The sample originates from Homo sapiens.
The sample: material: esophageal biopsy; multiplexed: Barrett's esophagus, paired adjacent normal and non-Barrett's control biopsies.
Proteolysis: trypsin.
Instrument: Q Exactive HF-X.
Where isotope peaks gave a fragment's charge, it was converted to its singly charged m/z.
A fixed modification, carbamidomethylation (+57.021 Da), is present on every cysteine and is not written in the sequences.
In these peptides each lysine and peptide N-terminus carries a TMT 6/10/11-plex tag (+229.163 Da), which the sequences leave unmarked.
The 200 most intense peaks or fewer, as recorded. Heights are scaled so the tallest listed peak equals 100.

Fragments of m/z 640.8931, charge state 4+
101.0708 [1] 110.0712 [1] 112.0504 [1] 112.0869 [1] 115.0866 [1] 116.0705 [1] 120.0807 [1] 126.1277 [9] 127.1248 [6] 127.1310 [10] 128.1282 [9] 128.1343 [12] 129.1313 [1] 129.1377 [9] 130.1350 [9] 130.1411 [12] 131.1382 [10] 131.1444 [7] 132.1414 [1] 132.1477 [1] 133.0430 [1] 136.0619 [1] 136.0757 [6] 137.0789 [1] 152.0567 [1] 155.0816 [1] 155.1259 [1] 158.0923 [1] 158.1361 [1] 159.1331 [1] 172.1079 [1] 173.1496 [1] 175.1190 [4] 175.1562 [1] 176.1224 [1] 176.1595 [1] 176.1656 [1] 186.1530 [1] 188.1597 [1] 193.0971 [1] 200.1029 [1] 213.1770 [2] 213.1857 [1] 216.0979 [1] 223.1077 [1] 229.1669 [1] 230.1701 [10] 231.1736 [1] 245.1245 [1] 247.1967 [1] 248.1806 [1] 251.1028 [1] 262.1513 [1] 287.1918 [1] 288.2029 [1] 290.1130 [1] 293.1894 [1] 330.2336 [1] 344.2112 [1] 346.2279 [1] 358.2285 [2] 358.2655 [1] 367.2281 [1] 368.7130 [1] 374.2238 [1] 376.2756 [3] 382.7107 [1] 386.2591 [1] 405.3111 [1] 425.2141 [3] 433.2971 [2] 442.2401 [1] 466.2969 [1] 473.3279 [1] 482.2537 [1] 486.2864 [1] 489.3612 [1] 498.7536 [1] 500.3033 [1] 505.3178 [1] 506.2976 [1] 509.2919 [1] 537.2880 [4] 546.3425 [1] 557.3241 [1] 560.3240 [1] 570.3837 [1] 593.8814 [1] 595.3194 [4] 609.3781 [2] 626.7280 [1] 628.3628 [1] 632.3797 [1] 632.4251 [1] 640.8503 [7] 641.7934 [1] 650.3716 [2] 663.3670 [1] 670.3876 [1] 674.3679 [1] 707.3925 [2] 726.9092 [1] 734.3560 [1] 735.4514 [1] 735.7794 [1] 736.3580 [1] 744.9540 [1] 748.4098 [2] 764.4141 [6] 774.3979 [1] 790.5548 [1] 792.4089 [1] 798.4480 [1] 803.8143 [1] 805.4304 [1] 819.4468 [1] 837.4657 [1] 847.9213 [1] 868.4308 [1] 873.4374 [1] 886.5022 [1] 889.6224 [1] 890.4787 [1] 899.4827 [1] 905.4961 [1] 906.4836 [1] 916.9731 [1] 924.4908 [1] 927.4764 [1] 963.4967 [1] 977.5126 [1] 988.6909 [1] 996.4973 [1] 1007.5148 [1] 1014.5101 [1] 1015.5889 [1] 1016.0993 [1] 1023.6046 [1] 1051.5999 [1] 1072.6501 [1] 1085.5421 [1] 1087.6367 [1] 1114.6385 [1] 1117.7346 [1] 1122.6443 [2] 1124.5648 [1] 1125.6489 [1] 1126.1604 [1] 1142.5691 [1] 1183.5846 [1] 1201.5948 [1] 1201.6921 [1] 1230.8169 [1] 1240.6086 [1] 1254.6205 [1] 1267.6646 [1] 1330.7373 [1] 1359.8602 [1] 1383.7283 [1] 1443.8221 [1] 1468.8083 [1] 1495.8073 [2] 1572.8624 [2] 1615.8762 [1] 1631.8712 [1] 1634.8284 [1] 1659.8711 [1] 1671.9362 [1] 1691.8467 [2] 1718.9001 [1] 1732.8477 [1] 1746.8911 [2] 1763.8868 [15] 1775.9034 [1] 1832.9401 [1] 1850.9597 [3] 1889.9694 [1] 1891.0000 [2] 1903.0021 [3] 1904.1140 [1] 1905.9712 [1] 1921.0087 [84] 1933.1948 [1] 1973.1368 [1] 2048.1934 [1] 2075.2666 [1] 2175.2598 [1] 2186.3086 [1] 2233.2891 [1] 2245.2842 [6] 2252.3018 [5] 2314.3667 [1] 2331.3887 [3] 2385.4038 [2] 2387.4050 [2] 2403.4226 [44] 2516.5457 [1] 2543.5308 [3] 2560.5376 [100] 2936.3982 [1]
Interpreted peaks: 101.0708 [immonium Q] | 126.1277 [reporter ion] | 127.1248 [reporter ion] | 127.1310 [reporter ion] | 128.1282 [reporter ion] | 128.1343 [reporter ion] | 129.1313 [reporter ion] | 129.1377 [reporter ion] | 130.1350 [reporter ion] | 130.1411 [reporter ion] | 131.1382 [reporter ion] | 131.1444 [reporter ion] | 132.1414 [reporter ion 13C] | 132.1477 [reporter ion 13C] | 230.1701 [intact tag] | 231.1736 [intact tag 13C] | 330.2336 [y5+++] | 358.2285 [b1] | 358.2655 [y1-H2O] | 376.2756 [y1] | 433.2971 [y2] | 486.2864 [b2] | 557.3241 [b3] | 628.3628 [b4] | 744.9540 [y9++] | 790.5548 [y3] | 889.6224 [y4] | 988.6909 [y5] | 1072.6501 [b6] | 1117.7346 [y6] | 1201.6921 [b7] | 1230.8169 [y7] | 1330.7373 [b8] | 1359.8602 [y8] | 1443.8221 [b9] | 1572.8624 [b10] | 1671.9362 [b11] | 1933.1948 [y11] | 2075.2666 [y13] | 2186.3086 [y14-NH3] | 2560.5376 [prec]
Peptide candidates: {"QQAASKEELEVVKGK": "90%"}
Modifications: only the fixed ones | Formula: C102[13C]16H202N24[15N]4O33 | Monoisotopic mass: 2559.5407 Da | Error: +1.0 ppm | Intensity explained: 44% | Bonds covered: 13 of 14 | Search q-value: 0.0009 | Protein: Rab GTPase-activating protein 1-like, isoform 10 (RABGAP1L, B7ZAP0) | Location: 125-139